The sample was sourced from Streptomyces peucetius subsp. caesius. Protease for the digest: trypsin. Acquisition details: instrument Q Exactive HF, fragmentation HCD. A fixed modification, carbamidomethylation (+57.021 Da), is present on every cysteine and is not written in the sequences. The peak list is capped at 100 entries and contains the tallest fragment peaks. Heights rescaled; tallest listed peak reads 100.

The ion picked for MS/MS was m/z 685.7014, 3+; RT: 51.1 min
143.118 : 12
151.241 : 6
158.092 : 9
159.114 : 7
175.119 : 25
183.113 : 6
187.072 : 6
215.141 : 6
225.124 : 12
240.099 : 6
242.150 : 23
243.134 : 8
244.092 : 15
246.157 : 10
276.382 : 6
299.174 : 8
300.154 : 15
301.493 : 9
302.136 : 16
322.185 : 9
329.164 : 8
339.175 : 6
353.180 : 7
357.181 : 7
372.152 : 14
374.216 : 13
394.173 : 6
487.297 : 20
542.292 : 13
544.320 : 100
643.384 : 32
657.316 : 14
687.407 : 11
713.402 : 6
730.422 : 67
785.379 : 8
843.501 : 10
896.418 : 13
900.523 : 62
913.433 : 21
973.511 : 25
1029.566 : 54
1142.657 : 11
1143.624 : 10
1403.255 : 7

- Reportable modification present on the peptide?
  Modifications to report: none.

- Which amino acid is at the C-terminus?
  Arginine, i.e. R.

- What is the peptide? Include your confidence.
  IQGGSVDQQIEGLSVGLQAR (99%)

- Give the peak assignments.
  y1	175.119
y2	246.157
y3	374.216
y4	487.297
y5	544.320
y6	643.384
y7	730.422
y8	843.501
y9	900.523
y10	1029.566
y11	1142.657
b2	242.150
b3	299.174
b6	542.292
b7	657.316
b8	785.379
b9	913.433
y1-17	158.092
y3-17	357.181
y7-17	713.402
b2-17	225.124
b9-17	896.418
int(EG)	187.072
int(IE-28)	215.141
int(IE)	243.134
int(DQ)	244.092
int(IEG)	300.154
int(SVD)	302.136
int(DQQ)	372.152

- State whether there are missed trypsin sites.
  It has none.